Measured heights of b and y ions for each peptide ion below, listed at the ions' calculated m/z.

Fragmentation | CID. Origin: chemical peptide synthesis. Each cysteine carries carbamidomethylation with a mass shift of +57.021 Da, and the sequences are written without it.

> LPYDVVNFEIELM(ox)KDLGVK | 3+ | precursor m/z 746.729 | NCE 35
374.207 <3> b3
416.287 <21> y4
460.268 <3> y8++
489.234 <5> b4
531.314 <5> y5
581.331 <11> y10++
588.303 <5> b5
659.409 <29> y6
687.371 <21> b6
719.387 <13> y12++
776.408 <16> y13++
801.414 <8> b7
806.444 <5> y7
825.942 <39> y14++
875.476 <32> y15++
911.950 <29> b15++
919.528 <5> y8
932.990 <55> y16++
948.483 <3> b8
1014.522 <100> y17++
1048.571 <8> y9
1063.048 <29> y18++
1077.525 <5> b9

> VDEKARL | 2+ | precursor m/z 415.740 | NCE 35
215.103 <19> b2
244.171 <4> y4++
288.203 <11> y2
308.692 <100> y5++
344.145 <5> b3
350.193 <16> b6++
359.240 <98> y3
366.206 <70> y6++
487.335 <28> y4
616.378 <35> y5
731.405 <11> y6

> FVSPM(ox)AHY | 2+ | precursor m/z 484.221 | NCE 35
182.081 <5> y1
247.144 <34> b2
269.110 <3> y4++
319.140 <4> y2
334.176 <12> b3
361.152 <14> y6++
393.684 <9> b7++
634.265 <19> y5
721.297 <100> y6
786.360 <3> b7
820.366 <2> y7